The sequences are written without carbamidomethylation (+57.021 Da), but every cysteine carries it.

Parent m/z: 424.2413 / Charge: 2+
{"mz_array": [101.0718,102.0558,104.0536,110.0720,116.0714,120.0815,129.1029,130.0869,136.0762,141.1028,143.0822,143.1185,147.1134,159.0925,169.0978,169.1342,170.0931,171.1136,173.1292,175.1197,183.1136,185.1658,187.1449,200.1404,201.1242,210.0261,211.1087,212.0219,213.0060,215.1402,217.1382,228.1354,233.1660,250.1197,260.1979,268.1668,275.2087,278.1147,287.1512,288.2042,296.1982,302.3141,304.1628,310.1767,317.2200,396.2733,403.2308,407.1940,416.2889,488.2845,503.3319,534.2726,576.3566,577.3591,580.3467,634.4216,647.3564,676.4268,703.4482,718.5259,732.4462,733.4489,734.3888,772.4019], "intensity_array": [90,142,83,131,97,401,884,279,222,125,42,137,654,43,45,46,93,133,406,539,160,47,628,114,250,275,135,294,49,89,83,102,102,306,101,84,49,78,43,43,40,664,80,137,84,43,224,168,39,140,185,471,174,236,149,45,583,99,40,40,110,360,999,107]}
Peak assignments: y1 (175.1197); y2 (304.1628); y3 (403.2308); y4 (534.2726); y5 (647.3564); y6 (734.3888); b2 (201.1242); b2-H2O (183.1136); b3-H2O (296.1982); a2 (173.1292); immonium E (102.0558); immonium M (104.0536)
Likeliest peptide: ISIMVER, near certain, 99%
Formula: C36H66N10O11S; Calculated mass: 846.4633 Da; Mass error: +5.6 ppm; Backbone bonds with an ion: 6 of 6; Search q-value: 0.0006; Source protein: Leucine-rich PPR motif-containing protein, mitochondrial (LRPPRC, A0AAA9SR44); Residues: 1247-1253; Organism: Bos taurus

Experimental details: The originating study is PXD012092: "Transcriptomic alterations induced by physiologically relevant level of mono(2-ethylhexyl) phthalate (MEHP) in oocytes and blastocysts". Organism: Bos taurus. Sample conditions: material: in vitro matured oocytes (pool of 200). The protease used was trypsin. Instrument | Q Exactive.